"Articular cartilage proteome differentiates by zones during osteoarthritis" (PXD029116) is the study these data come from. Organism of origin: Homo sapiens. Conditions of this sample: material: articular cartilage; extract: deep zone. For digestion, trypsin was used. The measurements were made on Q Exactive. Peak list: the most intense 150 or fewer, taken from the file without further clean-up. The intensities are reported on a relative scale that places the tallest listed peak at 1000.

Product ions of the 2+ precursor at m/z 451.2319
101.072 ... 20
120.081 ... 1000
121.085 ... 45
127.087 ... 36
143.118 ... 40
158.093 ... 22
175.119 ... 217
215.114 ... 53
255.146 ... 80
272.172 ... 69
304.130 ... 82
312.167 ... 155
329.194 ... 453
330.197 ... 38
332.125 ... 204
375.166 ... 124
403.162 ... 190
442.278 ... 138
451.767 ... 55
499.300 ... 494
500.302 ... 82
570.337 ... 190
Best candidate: MEAAVAPGR [very likely, 95%]
PTMs: none; Theoretical neutral mass: 900.4487 Da; Explained intensity: 58%; Protein match: Selenocysteine lyase (SCLY, Q96I15); Residues: 1-9; Species: Homo sapiens; Precursor neutral mass: 900.449 Da
Fragment assignments: y1 at 175.119 | y3 at 329.194 | y5 at 499.300 | y6 at 570.337 | b3 at 332.125 | b4 at 403.162 | y1-NH3 at 158.093 | y2-NH3 at 215.114 | y3-NH3 at 312.167 | a3 at 304.130 | y3 13C at 330.197 | y5 13C at 500.302